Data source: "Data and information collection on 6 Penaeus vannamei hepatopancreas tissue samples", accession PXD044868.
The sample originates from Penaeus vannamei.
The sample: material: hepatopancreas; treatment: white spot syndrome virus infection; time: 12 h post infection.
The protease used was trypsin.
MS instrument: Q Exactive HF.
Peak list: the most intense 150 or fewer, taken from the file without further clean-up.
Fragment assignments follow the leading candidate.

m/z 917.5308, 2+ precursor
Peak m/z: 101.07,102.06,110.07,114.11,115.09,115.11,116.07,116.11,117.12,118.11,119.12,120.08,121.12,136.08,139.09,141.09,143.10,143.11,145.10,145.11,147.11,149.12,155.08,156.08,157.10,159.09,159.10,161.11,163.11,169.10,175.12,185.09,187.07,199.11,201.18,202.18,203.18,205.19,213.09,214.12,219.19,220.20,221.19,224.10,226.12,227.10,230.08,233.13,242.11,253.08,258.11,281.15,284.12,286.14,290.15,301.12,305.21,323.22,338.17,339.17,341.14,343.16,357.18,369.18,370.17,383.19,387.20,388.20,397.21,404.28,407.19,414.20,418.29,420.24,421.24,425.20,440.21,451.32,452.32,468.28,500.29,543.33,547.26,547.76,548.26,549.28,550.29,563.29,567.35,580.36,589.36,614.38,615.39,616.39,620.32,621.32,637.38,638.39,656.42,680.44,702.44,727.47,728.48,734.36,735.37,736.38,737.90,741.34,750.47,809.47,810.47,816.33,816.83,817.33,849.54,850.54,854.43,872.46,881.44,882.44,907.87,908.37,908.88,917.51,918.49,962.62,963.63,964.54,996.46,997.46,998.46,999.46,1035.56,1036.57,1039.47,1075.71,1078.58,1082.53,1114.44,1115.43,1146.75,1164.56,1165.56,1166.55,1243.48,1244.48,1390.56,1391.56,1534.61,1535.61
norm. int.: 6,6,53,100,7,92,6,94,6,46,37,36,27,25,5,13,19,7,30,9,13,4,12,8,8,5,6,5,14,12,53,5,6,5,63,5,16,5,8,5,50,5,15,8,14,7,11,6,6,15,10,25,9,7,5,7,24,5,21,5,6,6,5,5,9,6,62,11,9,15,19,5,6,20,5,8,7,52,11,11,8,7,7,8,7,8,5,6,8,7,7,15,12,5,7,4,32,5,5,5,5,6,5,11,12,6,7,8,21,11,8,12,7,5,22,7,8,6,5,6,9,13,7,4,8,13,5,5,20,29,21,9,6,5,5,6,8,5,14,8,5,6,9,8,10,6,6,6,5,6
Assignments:
y1 451.32
y2 580.36
y3 637.38
y4 750.47
y5 849.54
y6 962.62
y7 1075.71
y8 1146.75
b2 157.10
b3 286.14
b4 357.18
b2-H2O 139.09
b5-H2O 440.21
b8-H2O 741.34
b9-H2O 854.43
immonium E 102.06
reporter ion 114.11
reporter ion 115.11
reporter ion 116.11
reporter ion 117.12
reporter ion 118.11
reporter ion 119.12
reporter ion 121.12
y1 M+1 452.32
y3 M+1 638.39
y5 M+1 850.54
y6 M+1 963.63
Possible peptides:
#1 VGEATETALIVLGEK[iTRAQ8plex] [0.90]
Mods: an iTRAQ 8-plex tag on K15 | Molecular formula: C74[13C]7H140N19[15N]O27 | Theoretical neutral mass: 1833.0402 Da | Bond coverage: 11 of 14 | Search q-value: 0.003 | Precursor neutral mass: 1833.047 Da | Stretches of unproven order: V1-G2, T5-T7